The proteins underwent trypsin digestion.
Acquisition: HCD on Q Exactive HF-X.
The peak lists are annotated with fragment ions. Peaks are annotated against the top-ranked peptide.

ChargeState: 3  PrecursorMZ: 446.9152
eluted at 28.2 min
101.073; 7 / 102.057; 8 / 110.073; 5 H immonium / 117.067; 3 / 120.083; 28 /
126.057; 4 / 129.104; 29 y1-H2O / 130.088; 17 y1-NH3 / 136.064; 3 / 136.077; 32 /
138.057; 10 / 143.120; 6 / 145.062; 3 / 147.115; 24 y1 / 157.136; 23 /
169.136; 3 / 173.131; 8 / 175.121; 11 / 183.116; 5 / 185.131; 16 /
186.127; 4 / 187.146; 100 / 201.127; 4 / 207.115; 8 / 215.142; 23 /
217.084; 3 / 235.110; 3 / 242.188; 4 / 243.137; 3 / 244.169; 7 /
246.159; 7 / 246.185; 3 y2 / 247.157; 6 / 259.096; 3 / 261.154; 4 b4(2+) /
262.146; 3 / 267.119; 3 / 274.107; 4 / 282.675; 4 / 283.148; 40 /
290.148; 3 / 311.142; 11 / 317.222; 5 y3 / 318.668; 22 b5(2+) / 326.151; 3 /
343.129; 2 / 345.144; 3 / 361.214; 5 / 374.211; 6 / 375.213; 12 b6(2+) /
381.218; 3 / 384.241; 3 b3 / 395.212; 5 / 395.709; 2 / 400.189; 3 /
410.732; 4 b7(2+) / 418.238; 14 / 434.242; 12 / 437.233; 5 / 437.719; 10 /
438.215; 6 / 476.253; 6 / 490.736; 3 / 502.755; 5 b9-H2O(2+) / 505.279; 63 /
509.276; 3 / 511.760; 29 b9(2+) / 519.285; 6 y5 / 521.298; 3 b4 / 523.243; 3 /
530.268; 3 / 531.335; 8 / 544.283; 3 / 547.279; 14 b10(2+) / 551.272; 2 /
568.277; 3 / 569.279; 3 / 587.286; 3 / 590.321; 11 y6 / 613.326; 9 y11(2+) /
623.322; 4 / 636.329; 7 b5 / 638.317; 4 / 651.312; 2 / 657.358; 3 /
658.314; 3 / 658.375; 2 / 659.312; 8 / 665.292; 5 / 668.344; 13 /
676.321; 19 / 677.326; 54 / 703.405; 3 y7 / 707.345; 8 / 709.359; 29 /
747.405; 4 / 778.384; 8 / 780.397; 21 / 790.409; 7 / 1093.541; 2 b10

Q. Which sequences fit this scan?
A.
* LNRHDLASDAVK (prob. 0.99)